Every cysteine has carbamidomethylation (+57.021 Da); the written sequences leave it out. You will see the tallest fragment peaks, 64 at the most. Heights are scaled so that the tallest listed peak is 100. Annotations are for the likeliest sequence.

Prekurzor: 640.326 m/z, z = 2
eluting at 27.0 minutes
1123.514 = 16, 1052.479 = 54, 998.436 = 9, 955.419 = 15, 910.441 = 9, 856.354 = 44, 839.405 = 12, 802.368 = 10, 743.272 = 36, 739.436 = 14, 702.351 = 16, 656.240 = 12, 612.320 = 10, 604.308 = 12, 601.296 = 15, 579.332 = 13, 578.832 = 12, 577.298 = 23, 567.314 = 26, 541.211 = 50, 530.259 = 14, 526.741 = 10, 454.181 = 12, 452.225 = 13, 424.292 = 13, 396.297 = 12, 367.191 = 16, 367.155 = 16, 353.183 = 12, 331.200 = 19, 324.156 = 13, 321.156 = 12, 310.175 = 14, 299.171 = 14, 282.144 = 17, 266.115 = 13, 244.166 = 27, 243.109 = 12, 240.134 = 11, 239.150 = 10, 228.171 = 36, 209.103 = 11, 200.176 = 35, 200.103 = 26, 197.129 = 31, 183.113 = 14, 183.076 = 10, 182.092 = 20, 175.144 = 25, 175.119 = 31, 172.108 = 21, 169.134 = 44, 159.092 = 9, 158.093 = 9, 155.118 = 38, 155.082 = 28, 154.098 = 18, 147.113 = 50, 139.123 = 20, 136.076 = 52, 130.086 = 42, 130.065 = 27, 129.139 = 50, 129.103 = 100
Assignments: {"147.113": "y(1)", "310.175": "y(2)", "530.259": "y(4)", "601.296": "y(5)", "702.351": "y(6)", "839.405": "y(7)", "910.441": "y(8)", "200.103": "b(2)", "299.171": "b(3)", "129.103": "y(1)-H2O", "130.086": "y(1)-NH3", "182.092": "b(2)-H2O", "183.076": "b(2)-NH3", "282.144": "b(3)-NH3", "353.183": "b(4)-NH3", "172.108": "a(2)", "136.076": "imm. Y"}
Leading candidate: QAVAAHTAYGYK
Certainty: 99%
PTMs: none | Explained intensity: 31% | Backbone bonds with an ion: 9 of 11 | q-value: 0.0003 | Source protein: HD domain protein (TDE_2302, Q73KB7) | Protein positions: 246-257 | Protein's organism: Treponema denticola | Measured neutral mass: 1278.637 Da

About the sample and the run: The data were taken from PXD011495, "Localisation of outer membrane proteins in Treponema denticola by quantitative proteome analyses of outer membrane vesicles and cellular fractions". Material from Treponema denticola ATCC 35405 was analysed. Sample conditions: strain: ATCC 35405. The enzyme used for digestion was trypsin. Measured on Q Exactive (HCD).